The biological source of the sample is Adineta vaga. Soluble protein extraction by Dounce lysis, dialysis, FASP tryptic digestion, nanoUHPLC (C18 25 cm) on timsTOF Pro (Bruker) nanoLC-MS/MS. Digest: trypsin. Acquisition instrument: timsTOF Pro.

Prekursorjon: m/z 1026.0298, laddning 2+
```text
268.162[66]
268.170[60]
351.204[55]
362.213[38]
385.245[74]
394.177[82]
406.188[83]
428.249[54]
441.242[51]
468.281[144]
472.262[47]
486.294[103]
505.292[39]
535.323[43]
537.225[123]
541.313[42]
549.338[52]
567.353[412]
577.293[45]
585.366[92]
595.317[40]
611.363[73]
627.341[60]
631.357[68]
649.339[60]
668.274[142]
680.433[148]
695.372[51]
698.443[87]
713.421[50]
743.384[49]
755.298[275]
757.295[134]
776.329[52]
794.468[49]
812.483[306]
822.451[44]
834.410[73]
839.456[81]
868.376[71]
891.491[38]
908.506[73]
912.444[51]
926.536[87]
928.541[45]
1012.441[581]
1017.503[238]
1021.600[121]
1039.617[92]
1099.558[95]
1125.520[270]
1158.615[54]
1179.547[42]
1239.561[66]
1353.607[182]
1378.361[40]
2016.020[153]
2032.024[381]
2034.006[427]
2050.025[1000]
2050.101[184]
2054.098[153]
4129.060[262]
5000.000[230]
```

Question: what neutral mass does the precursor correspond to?
Neutral mass = 2 × (m/z − 1.00728) = 2050.045 Da.

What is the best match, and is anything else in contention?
{"ATLVTVLNNIGSISMMC[Carbamidomethyl]AR": "99%"}

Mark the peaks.
- 268.162: b3-H2O
- 385.245: b4
- 406.188: y3
- 428.249: int. TVLN
- 468.281: b5-H2O
- 486.294: b5
- 537.225: y4
- 567.353: b6-H2O
- 585.366: b6
- 668.274: y5
- 680.433: b7-H2O
- 698.443: b7
- 755.298: y6
- 794.468: b8-H2O
- 812.483: b8
- 868.376: y7
- 908.506: b9-H2O
- 926.536: b9
- 1012.441: y9
- 1017.503: prec-NH3^2+
- 1021.600: b10-H2O
- 1039.617: b10
- 1125.520: y10
- 1239.561: y11
- 1353.607: y12

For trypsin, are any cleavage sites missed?
Count: 0.

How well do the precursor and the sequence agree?
Taking 1026.0259 as the calculated m/z, the error equals +3.8 ppm.

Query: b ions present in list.
b4, b5, b6, b7, b8, b9 and b10.